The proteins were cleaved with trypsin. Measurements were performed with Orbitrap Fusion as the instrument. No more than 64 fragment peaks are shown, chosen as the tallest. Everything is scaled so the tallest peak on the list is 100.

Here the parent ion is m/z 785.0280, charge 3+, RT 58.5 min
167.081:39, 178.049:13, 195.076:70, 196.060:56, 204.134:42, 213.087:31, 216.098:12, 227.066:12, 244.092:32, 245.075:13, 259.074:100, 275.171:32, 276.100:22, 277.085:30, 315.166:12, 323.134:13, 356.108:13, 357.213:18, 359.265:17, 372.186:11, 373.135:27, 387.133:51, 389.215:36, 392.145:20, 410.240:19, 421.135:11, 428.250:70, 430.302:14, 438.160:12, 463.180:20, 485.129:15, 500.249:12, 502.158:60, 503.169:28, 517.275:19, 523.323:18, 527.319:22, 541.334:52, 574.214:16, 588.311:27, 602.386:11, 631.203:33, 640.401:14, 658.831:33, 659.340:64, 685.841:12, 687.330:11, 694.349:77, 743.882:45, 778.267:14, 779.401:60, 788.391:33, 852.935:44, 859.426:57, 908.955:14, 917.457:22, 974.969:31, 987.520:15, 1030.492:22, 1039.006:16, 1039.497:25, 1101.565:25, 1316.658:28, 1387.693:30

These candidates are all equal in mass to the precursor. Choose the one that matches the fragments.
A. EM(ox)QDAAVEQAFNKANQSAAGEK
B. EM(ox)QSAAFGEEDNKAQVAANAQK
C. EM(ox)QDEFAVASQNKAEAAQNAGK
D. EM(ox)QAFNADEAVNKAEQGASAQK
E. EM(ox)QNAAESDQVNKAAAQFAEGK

The answer is C, EM(ox)QDEFAVASQNKAEAAQNAGK. Count the b and y ions that match: 4 for A, 4 for B, 21 for C, 4 for D and 4 for E.

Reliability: near certain, 99%
Assigned peaks:
204.134: y2
275.171: y3
389.215: y4
517.275: y5
588.311: y6
659.340: y7
788.391: y8
859.426: y9
987.520: y10
1101.565: y11
1316.658: y13
658.831: y13++
1387.693: y14
694.349: y14++
743.882: y15++
779.401: y16++
852.935: y17++
917.457: y18++
974.969: y19++
1039.006: y20++
277.085: b2
372.186: y4-NH3
500.249: y5-NH3
685.841: y14-NH3++
1030.492: y20-NH3++
213.087: b2-CH4SO
259.074: b2-H2O
387.133: b3-H2O
502.158: b4-H2O
631.203: b5-H2O
778.267: b6-H2O
216.098: internal-SQ
227.066: internal-DE-H2O
244.092: internal-QD
245.075: internal-DE
276.100: internal-M(ox)Q
373.135: internal-QDE
392.145: internal-DEF
463.180: internal-DEFA